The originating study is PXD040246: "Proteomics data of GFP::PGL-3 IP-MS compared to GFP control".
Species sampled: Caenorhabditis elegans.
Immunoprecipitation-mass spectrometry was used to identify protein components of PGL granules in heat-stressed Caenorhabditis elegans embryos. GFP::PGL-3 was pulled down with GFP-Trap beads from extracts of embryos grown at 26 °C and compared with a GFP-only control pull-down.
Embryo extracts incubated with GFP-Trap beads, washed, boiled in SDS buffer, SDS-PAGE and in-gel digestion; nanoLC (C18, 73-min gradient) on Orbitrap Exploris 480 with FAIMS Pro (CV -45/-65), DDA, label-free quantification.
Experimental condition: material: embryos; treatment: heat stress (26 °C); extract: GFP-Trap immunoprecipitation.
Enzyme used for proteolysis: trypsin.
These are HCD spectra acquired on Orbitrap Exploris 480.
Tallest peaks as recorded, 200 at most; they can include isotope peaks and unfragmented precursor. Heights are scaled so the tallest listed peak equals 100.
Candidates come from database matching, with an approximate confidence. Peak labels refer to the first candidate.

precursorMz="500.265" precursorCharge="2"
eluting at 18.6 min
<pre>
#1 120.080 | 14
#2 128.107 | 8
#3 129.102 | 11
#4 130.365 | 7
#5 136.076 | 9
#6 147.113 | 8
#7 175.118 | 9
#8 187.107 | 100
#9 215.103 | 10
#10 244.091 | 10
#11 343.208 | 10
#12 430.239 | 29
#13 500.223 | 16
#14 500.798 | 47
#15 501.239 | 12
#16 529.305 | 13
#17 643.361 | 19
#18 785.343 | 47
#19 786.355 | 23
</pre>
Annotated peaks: 430.239 is y4+, 529.305 is y5+, 343.208 is y3+, 244.091 is b2+, 175.118 is y1+
Ranking:
1. ENLNVSPAR (0.99)
Modified residues: none
Elemental formula: C41H70N14O15
Intensity explained: 18%
Bond coverage: 5 of 8
Stretches of unproven order: E1-N2, L3-N4, P7-A8